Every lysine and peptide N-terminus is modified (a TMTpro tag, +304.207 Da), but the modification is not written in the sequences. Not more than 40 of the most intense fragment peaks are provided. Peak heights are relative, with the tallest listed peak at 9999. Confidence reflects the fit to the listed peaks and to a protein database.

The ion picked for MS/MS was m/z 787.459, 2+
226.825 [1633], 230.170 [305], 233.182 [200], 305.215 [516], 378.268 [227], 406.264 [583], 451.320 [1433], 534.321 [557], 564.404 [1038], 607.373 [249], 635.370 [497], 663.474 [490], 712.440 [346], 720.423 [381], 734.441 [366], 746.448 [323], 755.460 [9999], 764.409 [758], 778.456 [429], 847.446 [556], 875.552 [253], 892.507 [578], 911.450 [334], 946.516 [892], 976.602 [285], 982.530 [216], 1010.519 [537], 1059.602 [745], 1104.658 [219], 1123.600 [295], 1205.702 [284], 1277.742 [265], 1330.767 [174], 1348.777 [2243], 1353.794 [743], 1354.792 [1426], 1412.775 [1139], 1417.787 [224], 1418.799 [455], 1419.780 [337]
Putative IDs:
  TQTEM(+15.99)VLK | confident, 99%
PTMs: oxidation on M5
Monoisotopic mass: 1572.9042 Da
Share of listed intensity explained: 64%
Bond coverage: 7 of 7
Protein's organism: Bdellovibrio bacteriovorus
Measured neutral mass: 1572.903 Da
Order taken from the database: none
Assigned peaks:
m/z 451.320: y1
m/z 564.404: y2
m/z 663.474: y3
m/z 406.264: b1
m/z 534.321: b2
m/z 635.370: b3
m/z 764.409: b4
m/z 911.450: b5
m/z 1010.519: b6
m/z 1123.600: b7
m/z 875.552: y5-CH4SO
m/z 976.602: y6-CH4SO
m/z 1104.658: y7-CH4SO
m/z 847.446: b5-CH4SO
m/z 946.516: b6-CH4SO
m/z 1059.602: b7-CH4SO
m/z 378.268: a1
m/z 607.373: a3
m/z 755.460: prec-CH4SO++
m/z 778.456: prec-H2O++
m/z 305.215: cleaved tag

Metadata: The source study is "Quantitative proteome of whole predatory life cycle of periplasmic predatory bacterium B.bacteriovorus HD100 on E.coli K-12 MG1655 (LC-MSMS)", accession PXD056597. The biological source of the sample is Bdellovibrio bacteriovorus HD100. The sample: strain: HD100 and K-12 MG1655; material: cell pellet; genotype: wild type; medium: Ca/HEPES buffer. The proteins had been digested by trypsin. MS/MS acquired on Orbitrap Fusion Lumos.